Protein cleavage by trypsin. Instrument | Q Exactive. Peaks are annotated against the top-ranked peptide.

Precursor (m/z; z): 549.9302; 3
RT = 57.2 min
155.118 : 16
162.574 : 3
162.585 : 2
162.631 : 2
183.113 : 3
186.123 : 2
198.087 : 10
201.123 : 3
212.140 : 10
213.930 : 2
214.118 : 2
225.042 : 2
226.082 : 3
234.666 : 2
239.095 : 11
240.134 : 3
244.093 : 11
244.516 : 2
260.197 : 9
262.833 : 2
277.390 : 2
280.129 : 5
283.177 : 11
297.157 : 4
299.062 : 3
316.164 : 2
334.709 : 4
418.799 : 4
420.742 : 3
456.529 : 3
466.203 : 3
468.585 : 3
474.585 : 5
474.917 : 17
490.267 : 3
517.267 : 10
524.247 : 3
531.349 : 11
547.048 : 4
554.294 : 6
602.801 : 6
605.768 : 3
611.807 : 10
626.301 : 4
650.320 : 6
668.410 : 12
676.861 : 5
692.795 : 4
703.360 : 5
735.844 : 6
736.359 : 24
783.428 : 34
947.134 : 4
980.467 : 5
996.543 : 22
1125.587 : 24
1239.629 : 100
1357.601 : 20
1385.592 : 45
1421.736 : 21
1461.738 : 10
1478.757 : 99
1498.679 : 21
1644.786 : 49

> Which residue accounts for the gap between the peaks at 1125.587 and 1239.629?
The residue mass of asparagine (N) is 114.043, which matches the gap of 114.042.

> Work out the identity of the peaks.
260.197	y2 +LK
531.349	y5 +SAL
668.410	y6 +H
334.709	y6^2
783.428	y7 +D
996.543	y9 +NV
1125.587	y10 +E
1239.629	y11 +N
676.861	y12^2 +L
490.267	y9-NH3^2
554.294	y10-H2O^2
611.807	y11-NH3^2
1421.736	y13-H3PO4
1478.757	y14-H3PO4
198.087	b3-H3PO4
517.267	prec-H3PO4^3
186.123	int(NV-CO)
214.118	int(NV)
226.082	int(NE-H2O)
244.093	int(NE)
466.203	int(NVDH)

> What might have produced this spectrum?
AGS(+79.97)LNENVDHSALLK
Reliability: 0.99

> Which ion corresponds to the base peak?
mz=1239.629; ion=y11; description=the last 11 residues (NENVDHSALLK), charge 1+